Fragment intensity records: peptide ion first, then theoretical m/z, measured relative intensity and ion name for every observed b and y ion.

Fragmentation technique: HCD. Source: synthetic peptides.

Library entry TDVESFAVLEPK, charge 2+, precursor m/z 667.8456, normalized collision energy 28
    1233.636,3.8 y11+
    1118.609,30.2 y10+
    1091.526,2.0 b10+
    1019.541,75.8 y9+
    962.483,3.3 b9+
    890.498,86.0 y8+
    849.399,5.8 b8+
    803.466,33.9 y7+
    750.330,6.7 b7+
    679.293,3.3 b6+
    656.398,39.9 y6+
    585.361,20.8 y5+
    559.808,6.7 y10++
    532.225,9.0 b5+
    510.274,0.8 y9++
    486.292,25.3 y4+
    445.753,1.0 y8++
    445.193,22.4 b4+
    373.208,23.7 y3+
    316.150,55.2 b3+
    244.166,73.1 y2+
    217.082,100.0 b2+
    147.113,4.7 y1+

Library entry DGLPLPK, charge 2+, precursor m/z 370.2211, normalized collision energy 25
    624.408,14.5 y6+
    567.386,11.2 y5+
    496.277,2.2 b5+
    454.302,100.0 y4+
    383.193,3.1 b4+
    357.250,6.9 y3+
    286.140,7.9 b3+
    284.197,4.1 y5++
    244.166,99.7 y2+
    227.655,23.5 y4++
    173.056,11.5 b2+
    147.113,5.4 y1+

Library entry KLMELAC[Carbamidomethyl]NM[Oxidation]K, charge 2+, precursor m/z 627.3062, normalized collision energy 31
    1125.510,41.7 y9+
    1012.426,100.0 y8+
    960.464,12.1 b8+
    881.386,41.6 y7+
    846.421,11.2 b7+
    752.343,42.9 y6+
    686.391,13.7 b6+
    639.259,48.8 y5+
    615.353,18.3 b5+
    568.222,30.1 y4+
    554.253,2.3 b9++
    506.717,2.4 y8++
    502.269,11.9 b4+
    408.191,17.4 y3+
    373.227,16.3 b3+
    343.699,0.9 b6++
    294.148,15.4 y2+
    242.186,28.8 b2+
    147.113,12.2 y1+

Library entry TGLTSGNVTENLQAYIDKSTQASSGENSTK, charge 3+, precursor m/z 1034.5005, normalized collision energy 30
    1786.845,37.0 y17+
    1439.661,54.5 y14+
    1415.671,27.1 y27++
    1365.147,35.8 y26++
    1324.634,63.6 y13+
    1321.631,36.4 y25++
    1196.539,81.6 y12+
    1187.590,78.4 b12+
    1186.564,100.0 y22++
    1136.040,26.2 y21++
    1109.507,64.9 y11+
    1071.519,58.3 y20++
    1014.498,42.2 y19++
    1008.459,34.4 y10+
    960.463,26.0 b10+
    953.481,25.0 b18++
    893.926,46.9 y17++
    880.401,87.8 y9+
    858.408,31.5 y16++
    809.364,89.8 y8+
    730.373,38.7 b8+
    722.332,40.8 y7+
    662.821,29.4 y13++
    635.299,55.5 y6+
    631.305,22.5 b7+
    449.235,47.0 y4+
    373.208,35.5 b4+
    272.160,89.9 b3+
    159.076,41.7 b2+
    147.113,41.6 y1+

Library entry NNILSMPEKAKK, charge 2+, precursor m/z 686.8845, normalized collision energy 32
    1226.656,2.1 b11+
    1144.676,10.6 y10+
    1098.561,1.6 b10+
    1031.592,53.5 y9+
    918.508,46.6 y8+
    831.476,12.0 y7+
    700.435,34.8 y6+
    673.334,0.7 b6+
    629.863,2.5 y11++
    613.832,0.6 b11++
    603.382,0.8 y5+
    572.842,4.1 y10++
    542.293,1.8 b5+
    516.299,3.0 y9++
    474.340,7.6 y4+
    459.758,1.0 y8++
    455.261,4.1 b4+
    416.241,0.5 y7++
    350.721,0.6 y6++
    346.245,5.4 y3+
    342.177,60.8 b3+
    275.208,4.4 y2+
    229.093,100.0 b2+
    147.113,8.9 y1+

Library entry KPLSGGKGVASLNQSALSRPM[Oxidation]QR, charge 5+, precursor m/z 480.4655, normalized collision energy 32
    982.568,2.0 b11+
    895.536,2.6 b10+
    824.499,4.8 b9+
    669.380,4.3 b14++
    668.409,5.0 b7+
    652.330,8.2 y11++
    620.335,9.8 y17+++
    605.351,12.5 b13++
    595.309,33.9 y10++
    548.330,18.8 b12++
    547.266,8.5 y4+
    540.314,8.7 b6+
    531.280,98.2 y9++
    499.279,69.8 b16+++
    491.788,47.4 b11++
    487.764,100.0 y8++
    475.600,6.1 b15+++
    452.245,88.1 y7++
    448.272,14.8 b10++
    426.271,4.6 b4+
    412.753,11.4 b9++
    395.703,45.4 y6++
    352.187,3.3 y5++
    339.239,8.9 b3+
    334.708,3.2 b7++
    328.194,4.1 b11+++
    303.178,4.0 y2+
    301.832,1.6 y7+++
    226.155,7.9 b2+
    175.119,32.1 y1+

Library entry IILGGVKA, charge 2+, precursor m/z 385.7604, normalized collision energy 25
    681.466,0.3 b7+
    657.429,15.1 y7+
    553.371,0.4 b6+
    544.345,100.0 y6+
    454.302,0.3 b5+
    431.261,21.3 y5+
    397.281,0.2 b4+
    374.240,2.8 y4+
    340.259,1.5 b3+
    329.218,1.0 y7++
    317.218,1.0 y3+
    272.676,3.2 y6++
    227.175,31.0 b2+
    218.150,10.2 y2+

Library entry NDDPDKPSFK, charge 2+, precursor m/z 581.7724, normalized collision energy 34
    1048.495,3.5 y9+
    1016.432,1.0 b9+
    933.468,11.2 y8+
    869.364,1.0 b8+
    818.441,65.6 y7+
    721.388,16.1 y6+
    685.279,0.4 b6+
    606.361,33.9 y5+
    557.184,1.5 b5+
    524.751,8.0 y9++
    478.266,100.0 y4+
    467.237,15.2 y8++
    442.157,1.2 b4+
    409.724,65.6 y7++
    381.213,11.3 y3+
    361.198,1.3 y6++
    345.104,23.7 b3+
    303.684,0.2 y5++
    294.181,18.0 y2+
    230.077,59.2 b2+
    147.113,23.5 y1+

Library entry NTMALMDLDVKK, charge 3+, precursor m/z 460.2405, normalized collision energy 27
    1032.576,24.8 y9+
    961.539,40.5 y8+
    848.455,96.5 y7+
    717.414,98.6 y6+
    632.836,60.8 y11++
    602.387,38.9 y5+
    582.312,61.4 y10++
    516.792,100.0 y9++
    489.303,64.5 y4+
    481.273,63.9 y8++
    424.731,50.1 y7++
    418.175,12.4 b4+
    374.276,26.6 y3+
    359.211,10.0 y6++
    301.697,42.2 y5++
    275.208,20.2 y2+
    216.098,44.8 b2+
    187.642,8.2 y3++
    147.113,49.6 y1+

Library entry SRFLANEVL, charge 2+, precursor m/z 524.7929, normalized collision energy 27
    917.484,21.1 b8+
    818.416,100.0 b7+
    689.373,17.6 b6+
    575.330,9.3 b5+
    504.293,5.6 b4+
    459.246,0.9 b8++
    409.711,18.2 b7++
    391.209,0.4 b3+
    345.190,3.4 b6++
    288.169,0.5 b5++
    244.140,1.0 b2+
    231.170,8.8 y2+
    132.102,12.2 y1+

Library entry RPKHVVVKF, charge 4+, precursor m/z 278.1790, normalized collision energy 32
    618.383,21.5 b5+
    519.315,95.8 b4+
    492.318,27.2 y4+
    393.250,22.7 y3+
    382.256,80.3 b3+
    309.695,52.2 b5++
    296.197,57.9 y5++
    294.181,100.0 y2+
    260.161,15.0 b4++
    254.161,75.6 b2+
    246.663,19.4 y4++
    166.086,34.0 y1+